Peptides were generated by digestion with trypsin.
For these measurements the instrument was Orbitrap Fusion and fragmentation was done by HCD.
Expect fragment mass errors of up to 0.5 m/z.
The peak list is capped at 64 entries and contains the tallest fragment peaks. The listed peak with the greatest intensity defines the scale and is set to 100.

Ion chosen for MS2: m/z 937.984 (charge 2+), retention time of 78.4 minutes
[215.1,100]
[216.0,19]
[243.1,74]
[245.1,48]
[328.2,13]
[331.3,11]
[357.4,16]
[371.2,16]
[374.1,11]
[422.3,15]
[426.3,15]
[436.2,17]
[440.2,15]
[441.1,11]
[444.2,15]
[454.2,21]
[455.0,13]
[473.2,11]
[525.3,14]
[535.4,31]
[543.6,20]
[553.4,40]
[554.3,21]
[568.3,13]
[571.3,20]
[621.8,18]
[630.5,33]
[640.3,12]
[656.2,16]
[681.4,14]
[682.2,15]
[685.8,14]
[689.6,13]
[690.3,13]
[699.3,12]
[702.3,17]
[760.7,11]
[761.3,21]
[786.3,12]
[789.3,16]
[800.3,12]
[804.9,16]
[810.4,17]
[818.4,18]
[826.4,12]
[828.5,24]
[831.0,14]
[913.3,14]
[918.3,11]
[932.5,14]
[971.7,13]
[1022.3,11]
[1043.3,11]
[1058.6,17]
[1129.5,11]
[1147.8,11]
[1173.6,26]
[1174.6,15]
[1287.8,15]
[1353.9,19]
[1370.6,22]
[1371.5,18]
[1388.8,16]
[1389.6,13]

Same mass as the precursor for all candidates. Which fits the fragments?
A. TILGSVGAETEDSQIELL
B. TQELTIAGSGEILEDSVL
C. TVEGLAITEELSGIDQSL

TILGSVGAETEDSQIELL, option A. How many b and y ions match? 11 for A, 0 for B and 2 for C.

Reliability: 99%
Interpreted peaks: 215.1 b2, 245.1 y2, 328.2 b3, 374.1 y3, 444.2 a5, 454.2 b5-18, 553.4 b6-18, 571.3 b6, 681.4 b8-18, 699.3 b8, 702.3 y6, 800.3 y7-17 or a9, 810.4 b9-18, 828.5 b9, 1058.6 b11, 1173.6 b12, 1174.6 b12 13C, 1370.6 b14-18, 1371.5 b14-18 13C, 1388.8 b14, 1389.6 b14 13C